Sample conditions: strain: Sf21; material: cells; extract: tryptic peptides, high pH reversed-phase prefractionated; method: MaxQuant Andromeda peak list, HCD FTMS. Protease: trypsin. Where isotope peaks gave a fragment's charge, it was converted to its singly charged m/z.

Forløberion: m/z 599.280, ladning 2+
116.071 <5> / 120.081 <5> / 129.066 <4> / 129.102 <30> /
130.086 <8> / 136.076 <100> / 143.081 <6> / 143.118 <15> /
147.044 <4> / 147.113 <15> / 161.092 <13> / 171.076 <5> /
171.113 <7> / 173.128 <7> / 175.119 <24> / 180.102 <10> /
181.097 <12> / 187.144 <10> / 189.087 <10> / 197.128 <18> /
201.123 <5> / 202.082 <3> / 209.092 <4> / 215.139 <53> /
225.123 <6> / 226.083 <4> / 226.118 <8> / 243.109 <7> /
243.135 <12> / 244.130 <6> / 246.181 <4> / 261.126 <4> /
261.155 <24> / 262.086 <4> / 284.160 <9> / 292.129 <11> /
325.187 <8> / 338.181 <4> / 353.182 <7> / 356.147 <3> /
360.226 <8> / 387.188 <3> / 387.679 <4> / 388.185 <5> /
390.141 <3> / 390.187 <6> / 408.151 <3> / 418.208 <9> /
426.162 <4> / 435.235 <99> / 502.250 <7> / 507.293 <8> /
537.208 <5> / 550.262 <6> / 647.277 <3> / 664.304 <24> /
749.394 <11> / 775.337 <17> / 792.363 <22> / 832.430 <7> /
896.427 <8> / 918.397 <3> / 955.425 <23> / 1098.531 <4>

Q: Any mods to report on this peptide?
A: No, nothing to report.

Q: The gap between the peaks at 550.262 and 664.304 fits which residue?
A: The step is 114.042; asparagine (N) has residue mass 114.043 and matches it.

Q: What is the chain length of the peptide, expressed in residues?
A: 9 residues long.

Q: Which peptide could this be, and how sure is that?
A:
- ELYQNDPYR (99%)

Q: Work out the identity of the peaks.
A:
imm. Y 136.076
y1 175.119
a2 215.139
b2-H2O 225.123
internal QN 243.109
b2 243.135
internal PY 261.126
internal YQ 292.129
y2 338.181
y6-H2O++ 387.679
b3-H2O 388.185
y3-NH3 418.208
y3 435.235
y4 550.262
y5-NH3 647.277
y5 664.304
y6-NH3 775.337
y6 792.363
y7 955.425

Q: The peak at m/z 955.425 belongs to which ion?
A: m/z 955.425 is due to y7, that is, the last 7 residues (YQNDPYR), charge 1+.

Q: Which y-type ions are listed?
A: y1, y2, y3, y4, y5, y6 and y7.